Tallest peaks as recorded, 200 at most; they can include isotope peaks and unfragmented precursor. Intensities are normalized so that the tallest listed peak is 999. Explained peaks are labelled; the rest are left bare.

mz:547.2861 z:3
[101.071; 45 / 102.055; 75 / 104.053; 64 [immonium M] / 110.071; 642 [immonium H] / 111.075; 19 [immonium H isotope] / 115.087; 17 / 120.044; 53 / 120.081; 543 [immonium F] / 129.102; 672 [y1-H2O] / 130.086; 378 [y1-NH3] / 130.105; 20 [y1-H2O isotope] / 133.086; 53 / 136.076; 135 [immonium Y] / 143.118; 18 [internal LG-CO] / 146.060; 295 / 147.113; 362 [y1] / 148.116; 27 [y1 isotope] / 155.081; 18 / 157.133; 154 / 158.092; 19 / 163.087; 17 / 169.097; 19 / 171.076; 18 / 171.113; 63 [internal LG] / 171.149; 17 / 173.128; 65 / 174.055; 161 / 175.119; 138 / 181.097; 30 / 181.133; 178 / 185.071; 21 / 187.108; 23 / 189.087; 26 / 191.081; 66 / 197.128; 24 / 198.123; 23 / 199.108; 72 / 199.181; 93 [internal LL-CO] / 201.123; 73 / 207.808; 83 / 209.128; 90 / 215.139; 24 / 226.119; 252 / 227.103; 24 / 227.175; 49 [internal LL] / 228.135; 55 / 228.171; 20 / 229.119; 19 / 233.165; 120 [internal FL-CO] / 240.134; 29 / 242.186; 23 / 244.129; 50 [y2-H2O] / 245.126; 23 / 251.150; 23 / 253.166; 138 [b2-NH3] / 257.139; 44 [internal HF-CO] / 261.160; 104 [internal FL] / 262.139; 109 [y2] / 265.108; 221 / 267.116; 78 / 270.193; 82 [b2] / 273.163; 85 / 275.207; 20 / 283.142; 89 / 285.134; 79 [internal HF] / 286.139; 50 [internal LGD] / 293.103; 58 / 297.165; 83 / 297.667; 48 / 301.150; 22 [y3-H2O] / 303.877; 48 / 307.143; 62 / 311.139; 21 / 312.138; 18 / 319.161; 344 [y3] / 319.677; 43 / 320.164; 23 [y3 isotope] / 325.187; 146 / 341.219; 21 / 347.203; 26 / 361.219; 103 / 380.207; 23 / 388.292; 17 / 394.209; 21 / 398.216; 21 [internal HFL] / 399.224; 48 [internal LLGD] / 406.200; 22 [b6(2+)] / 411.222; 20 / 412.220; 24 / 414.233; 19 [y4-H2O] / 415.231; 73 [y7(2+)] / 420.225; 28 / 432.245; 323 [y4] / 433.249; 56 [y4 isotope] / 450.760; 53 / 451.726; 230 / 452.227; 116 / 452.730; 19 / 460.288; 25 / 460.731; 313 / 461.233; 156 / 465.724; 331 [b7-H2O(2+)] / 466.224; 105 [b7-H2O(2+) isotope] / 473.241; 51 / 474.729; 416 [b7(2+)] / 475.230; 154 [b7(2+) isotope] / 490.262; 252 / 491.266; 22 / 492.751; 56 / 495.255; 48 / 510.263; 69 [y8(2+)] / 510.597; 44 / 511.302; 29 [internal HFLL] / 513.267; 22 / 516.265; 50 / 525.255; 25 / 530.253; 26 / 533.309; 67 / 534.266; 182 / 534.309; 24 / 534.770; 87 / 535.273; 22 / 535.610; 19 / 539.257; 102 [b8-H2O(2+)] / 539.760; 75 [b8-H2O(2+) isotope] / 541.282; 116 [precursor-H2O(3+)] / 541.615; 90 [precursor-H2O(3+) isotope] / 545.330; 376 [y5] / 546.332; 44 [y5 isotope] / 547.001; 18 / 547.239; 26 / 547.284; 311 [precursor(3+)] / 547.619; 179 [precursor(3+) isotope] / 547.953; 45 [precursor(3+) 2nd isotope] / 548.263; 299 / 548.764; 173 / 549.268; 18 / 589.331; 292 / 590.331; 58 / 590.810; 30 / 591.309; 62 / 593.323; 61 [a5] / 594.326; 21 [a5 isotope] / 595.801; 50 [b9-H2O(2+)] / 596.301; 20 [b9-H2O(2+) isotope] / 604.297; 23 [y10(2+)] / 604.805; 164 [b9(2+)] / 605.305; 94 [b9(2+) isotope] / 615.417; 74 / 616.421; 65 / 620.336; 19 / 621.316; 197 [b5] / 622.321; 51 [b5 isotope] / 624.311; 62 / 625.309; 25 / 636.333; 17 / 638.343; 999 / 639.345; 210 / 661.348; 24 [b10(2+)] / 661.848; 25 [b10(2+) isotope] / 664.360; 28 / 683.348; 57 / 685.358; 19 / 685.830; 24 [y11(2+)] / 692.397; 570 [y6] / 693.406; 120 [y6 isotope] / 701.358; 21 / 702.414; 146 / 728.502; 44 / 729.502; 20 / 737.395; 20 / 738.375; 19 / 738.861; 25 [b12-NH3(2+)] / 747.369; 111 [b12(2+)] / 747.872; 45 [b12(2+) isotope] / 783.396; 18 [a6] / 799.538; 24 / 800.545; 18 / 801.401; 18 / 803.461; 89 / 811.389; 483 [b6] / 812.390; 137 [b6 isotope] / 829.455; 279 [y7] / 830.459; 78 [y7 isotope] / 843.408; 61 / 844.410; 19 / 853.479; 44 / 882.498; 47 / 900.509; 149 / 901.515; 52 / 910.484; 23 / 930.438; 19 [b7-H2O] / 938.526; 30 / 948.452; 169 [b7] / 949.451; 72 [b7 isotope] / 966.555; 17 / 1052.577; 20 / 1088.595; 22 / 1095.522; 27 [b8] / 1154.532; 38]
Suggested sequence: LRYGMW[+3.9949]HFLLGDK [90%]
Mods: oxidation to kynurenine on W6 | Chemical formula: C77H114N20O18S | Theoretical neutral mass: 1638.8341 Da | Explained intensity: 53% | Bond coverage: 10 of 12 | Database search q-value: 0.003 | From protein: NADH dehydrogenase [ubiquinone] 1 alpha subcomplex subunit 10, mitochondrial (NDUFA10, O95299) | Residues: 36-48 | Species: Homo sapiens | Residues whose order the peaks leave open: L1-R2, G4-M5

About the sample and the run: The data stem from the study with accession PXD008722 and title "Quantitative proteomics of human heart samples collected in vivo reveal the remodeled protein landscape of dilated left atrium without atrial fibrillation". Species: Homo sapiens. Conditions of this sample: material: right atrium biopsy; clinical group: mitral valve regurgitation; fraction: 7. Digested with trypsin. Instrument = Q Exactive; fragmentation = HCD.